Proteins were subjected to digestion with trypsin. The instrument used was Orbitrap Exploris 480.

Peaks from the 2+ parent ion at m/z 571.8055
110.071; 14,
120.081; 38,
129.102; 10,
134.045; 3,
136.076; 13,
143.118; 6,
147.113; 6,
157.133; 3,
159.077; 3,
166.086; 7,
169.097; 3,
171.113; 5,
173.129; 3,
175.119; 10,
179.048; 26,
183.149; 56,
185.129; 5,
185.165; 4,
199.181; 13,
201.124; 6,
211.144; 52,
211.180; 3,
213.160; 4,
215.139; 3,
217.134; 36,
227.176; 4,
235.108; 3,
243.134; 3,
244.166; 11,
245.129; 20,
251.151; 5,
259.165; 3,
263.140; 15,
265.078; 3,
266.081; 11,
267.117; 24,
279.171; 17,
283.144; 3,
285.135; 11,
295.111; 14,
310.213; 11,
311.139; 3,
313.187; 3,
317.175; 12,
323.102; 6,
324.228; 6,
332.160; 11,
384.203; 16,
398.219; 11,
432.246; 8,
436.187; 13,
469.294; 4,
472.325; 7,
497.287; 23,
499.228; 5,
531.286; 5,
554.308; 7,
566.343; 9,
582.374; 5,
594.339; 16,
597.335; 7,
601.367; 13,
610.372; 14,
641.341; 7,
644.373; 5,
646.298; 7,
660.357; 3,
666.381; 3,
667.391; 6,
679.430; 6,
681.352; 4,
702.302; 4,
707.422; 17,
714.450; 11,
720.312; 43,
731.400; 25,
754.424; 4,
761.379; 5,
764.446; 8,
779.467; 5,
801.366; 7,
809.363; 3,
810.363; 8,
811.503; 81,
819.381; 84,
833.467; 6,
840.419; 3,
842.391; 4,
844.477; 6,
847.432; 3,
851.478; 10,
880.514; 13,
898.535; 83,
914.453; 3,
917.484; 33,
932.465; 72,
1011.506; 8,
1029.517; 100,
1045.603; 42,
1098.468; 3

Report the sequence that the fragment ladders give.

Precursor (2+) at m/z 571.8055: neutral mass 1141.596 Da.

y ladder from the C-terminus, baseline water + proton = 19.018:
y1 179.048: +160.030 = C(+57.02)
y2 266.081: +87.033 = S
y3 323.102: +57.021 = G
y4 436.187: +113.085 = L/I
y6 720.312: +284.125 = a gap consistent with F + H
y7 819.381: +99.069 = V
y8 932.465: +113.084 = L/I
y9 1029.517: +97.052 = P
Beyond the last y ion, up to the whole peptide (MH+): 113.09 = L/I

b series, read from the N-terminus, starting from a proton (1.007):
b2 211.144: +210.137 = a gap consistent with L/I + P
b3 324.228: +113.084 = L/I
b? 707.422: +383.194 = residues not identified by this step

Partial sequence: LPLV<284.125>LGSC(cam). L = Leu or Ile.

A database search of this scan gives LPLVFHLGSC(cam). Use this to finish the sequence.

284.125 Da is FH, whose residues add up to 284.127.
The whole peptide comes to 1141.595 Da, against 1141.596 measured.

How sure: 0.99
Peak labels: 179.05 -> y1 | 266.08 -> y2 | 323.10 -> y3 | 436.19 -> y4 | 720.31 -> y6 | 819.38 -> y7 | 932.47 -> y8 | 1029.52 -> y9 | 211.14 -> b2 | 324.23 -> b3 | 707.42 -> b6 | 702.30 -> y6-H2O | 801.37 -> y7-H2O | 914.45 -> y8-H2O | 1011.51 -> y9-H2O | 183.15 -> a2 | 679.43 -> a6 | 310.21 -> internal PLV | 384.20 -> internal VFH | 398.22 -> internal FHL | 497.29 -> internal LVFH | 594.34 -> internal PLVFH | 110.07 -> imm H | 120.08 -> imm F